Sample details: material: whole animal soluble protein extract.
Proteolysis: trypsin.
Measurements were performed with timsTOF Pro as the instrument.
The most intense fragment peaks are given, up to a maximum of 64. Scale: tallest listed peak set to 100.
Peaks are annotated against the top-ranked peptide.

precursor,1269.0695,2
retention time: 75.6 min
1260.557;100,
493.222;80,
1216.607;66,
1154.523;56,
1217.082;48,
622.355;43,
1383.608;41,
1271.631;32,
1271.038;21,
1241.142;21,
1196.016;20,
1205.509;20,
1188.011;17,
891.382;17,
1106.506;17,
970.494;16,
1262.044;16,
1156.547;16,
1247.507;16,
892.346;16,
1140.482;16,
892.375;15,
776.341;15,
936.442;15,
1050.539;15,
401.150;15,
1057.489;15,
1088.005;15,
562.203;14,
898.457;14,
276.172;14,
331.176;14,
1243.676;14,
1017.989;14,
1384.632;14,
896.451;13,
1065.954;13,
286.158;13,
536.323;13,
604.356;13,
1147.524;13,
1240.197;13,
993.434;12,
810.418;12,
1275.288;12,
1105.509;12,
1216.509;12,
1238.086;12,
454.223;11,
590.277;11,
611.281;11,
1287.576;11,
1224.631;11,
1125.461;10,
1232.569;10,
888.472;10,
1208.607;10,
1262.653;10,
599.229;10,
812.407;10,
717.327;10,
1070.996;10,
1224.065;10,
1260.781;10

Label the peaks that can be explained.
622.355 y6+ | 810.418 y8+ | 1057.489 y10+ | 1154.523 y11+ | 493.222 b4+ | 590.277 b5+ | 776.341 b7+ | 891.382 b8+ | 1105.509 b10+ | 1383.608 b12+ | 1065.954 b20++ | 1196.016 b22++ | 604.356 y6-H2O+ | 1260.557 precursor-NH3++ | 1106.506 b10+ iso1

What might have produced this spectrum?
C[Carbamidomethyl]GFKPGEDTIFMPC[Carbamidomethyl]SGMSGAFLK
Assignment confidence: near certain, 99%

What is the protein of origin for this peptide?
Tr-type G domain-containing protein (XAT740_LOCUS38802, A0A815S133, Adineta ricciae), residues 335 to 357 (not unique: other genes encoding it, 2).

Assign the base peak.
Assignment for m/z 1260.557: precursor-NH3++, i.e. the whole peptide after loss of ammonia.

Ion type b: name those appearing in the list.
b4, b5, b7, b8, b10, b12, b20 and b22.

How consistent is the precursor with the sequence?
m/z calculated: 1269.0702. Resulting error: -0.6 ppm.